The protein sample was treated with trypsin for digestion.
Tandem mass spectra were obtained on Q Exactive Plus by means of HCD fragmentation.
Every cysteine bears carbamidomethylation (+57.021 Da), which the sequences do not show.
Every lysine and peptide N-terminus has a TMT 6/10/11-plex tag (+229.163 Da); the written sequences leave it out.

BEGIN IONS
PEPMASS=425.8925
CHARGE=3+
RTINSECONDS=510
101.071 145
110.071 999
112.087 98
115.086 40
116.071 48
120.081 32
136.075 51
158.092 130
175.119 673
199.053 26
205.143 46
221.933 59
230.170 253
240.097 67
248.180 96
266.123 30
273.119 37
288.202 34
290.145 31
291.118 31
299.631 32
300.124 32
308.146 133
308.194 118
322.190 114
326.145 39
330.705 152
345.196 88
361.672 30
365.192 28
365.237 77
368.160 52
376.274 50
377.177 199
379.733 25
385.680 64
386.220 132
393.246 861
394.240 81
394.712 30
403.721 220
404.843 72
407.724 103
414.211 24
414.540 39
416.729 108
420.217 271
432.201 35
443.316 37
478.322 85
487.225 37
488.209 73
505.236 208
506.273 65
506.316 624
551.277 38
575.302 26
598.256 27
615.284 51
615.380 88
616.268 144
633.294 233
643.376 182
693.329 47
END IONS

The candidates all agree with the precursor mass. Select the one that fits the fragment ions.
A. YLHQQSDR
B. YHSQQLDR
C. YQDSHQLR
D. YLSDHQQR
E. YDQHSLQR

The answer is YLHQQSDR, option A. Ion types: b and y; matched: 11 for A, 3 for B, 3 for C, 4 for D and 2 for E.

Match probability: 99%
Annotation: H immonium 110.071, y1 175.119, b2 506.316, precursor-NH3+++ 420.217, tag ion 230.170, y5 633.294, y4 505.236, y3 377.177, b3 643.376, Q immonium 101.071, y5-NH3 616.268, y5-H2O++ 308.146, b4++ 386.220, y1-NH3 158.092, b3++ 322.190, R-NH3 immonium 112.087, a3 615.380, a2 478.322, a1 365.237, y4-NH3 488.209, y6++ 385.680, y5-H2O 615.284, Y immonium 136.075, b7++ 551.277, y2-NH3 273.119, y4-H2O 487.225, y2 290.145, int(HQ) 266.123